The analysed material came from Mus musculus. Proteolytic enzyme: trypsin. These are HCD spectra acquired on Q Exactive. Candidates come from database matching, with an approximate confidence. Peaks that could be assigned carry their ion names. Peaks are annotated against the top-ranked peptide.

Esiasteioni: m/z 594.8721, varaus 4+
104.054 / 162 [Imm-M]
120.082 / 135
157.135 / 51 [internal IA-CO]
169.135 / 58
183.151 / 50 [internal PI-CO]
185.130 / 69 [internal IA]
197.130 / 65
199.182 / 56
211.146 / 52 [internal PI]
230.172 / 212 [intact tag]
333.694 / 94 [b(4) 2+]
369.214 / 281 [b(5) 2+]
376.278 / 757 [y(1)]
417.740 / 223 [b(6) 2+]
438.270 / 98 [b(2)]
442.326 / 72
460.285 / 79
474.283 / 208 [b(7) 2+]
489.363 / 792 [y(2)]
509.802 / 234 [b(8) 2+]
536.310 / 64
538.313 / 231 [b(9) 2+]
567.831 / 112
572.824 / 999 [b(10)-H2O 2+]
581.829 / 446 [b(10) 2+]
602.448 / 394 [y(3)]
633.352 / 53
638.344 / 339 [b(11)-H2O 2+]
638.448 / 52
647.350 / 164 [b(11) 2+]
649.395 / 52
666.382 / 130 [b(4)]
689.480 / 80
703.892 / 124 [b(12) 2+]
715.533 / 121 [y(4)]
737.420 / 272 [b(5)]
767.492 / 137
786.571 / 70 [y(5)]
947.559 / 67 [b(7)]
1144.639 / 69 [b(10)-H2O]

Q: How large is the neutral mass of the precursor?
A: Mass (neutral) 2375.459 Da, computed as (m/z − 1.00728) × 4.

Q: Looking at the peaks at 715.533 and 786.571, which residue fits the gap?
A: It works out to 71.038, which fits alanine (A) (residue mass 71.037).

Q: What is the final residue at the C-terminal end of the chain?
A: K, that is, lysine.

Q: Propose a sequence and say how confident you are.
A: [TMT6plex]-AHVEAPIAGSMILAAILLK[TMT6plex] 0.90